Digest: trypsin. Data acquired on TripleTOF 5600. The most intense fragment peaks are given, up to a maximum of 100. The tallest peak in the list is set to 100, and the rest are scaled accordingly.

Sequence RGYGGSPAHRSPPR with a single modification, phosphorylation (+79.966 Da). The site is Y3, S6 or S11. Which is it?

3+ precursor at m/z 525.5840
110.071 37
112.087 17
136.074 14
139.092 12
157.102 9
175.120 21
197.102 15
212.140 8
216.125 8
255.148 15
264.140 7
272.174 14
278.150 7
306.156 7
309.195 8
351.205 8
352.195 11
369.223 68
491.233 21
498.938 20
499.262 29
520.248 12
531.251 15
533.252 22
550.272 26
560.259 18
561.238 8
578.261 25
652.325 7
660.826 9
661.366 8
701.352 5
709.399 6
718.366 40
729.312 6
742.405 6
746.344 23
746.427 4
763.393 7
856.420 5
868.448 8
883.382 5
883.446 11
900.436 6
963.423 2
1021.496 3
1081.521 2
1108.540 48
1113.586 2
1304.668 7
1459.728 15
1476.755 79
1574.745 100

Looking at b6 at 578.261, b8 at 746.344 and y7 at 900.436, the match is with S11, not with S6. Ion evidence (b5 at 491.233, b6 at 578.261 and b8 at 746.344) fits S11, not Y3. The residue carrying it is S11: RGYGGSPAHRS(ph)PPR.

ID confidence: very high, 99%
Assignments:
y3	369.223
b11-H3PO4	1108.540
a8	718.366
H immonium	110.071
a6	550.272
b6	578.261
b8	746.344
y1	175.120
b5	491.233
b6-H2O	560.259
R-NH3 immonium	112.087
y2-NH3	255.148
b2-NH3	197.102
Y immonium	136.074
y2	272.174
y3-NH3	352.195
y13-H3PO4++	660.826
b6-NH3	561.238
internal PAH	306.156
y7	900.436
y7-NH3	883.382
b10-H2O	1021.496